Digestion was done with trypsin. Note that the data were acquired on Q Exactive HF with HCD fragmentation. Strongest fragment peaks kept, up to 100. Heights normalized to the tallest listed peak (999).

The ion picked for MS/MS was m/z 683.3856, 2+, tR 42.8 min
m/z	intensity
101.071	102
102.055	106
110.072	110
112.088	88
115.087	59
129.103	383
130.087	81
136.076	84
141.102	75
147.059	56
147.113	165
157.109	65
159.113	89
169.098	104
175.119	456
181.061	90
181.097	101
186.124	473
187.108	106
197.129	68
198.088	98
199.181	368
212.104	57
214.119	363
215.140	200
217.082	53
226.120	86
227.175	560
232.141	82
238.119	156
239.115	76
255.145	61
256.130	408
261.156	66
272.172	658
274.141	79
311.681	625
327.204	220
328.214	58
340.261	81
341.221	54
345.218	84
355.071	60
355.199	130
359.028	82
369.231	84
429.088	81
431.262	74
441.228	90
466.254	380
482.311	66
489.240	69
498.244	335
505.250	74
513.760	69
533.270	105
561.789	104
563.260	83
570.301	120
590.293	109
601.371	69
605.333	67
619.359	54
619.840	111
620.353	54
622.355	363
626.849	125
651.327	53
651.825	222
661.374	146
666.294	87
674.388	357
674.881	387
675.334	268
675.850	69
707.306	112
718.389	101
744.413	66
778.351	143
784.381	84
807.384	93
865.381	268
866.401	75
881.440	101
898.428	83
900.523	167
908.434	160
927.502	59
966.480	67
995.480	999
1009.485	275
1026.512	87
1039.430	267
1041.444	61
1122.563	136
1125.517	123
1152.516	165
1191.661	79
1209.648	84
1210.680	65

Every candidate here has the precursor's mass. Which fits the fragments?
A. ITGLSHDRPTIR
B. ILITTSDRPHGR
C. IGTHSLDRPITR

B - ILITTSDRPHGR.

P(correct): 0.99
Annotation: 227.175 = b2, 175.119 = y1, 466.254 = y4, 199.181 = a2, 622.355 = y5, 674.388 = prec-H2O^2, 1009.485 = y9-NH3, 900.523 = b8, 908.434 = y8-NH3, 1122.563 = y10-NH3, 626.849 = y11^2, 570.301 = y10^2, 110.072 = immonium H, 561.789 = y10-NH3^2, 807.384 = y7-NH3, 112.088 = immonium R-NH3, 1026.512 = y9, 232.141 = y2, 340.261 = b3, 1191.661 = b11, 505.250 = y9-NH3^2, 513.760 = y9^2, 605.333 = y5-NH3, 744.413 = b7, 157.109 = y1-H2O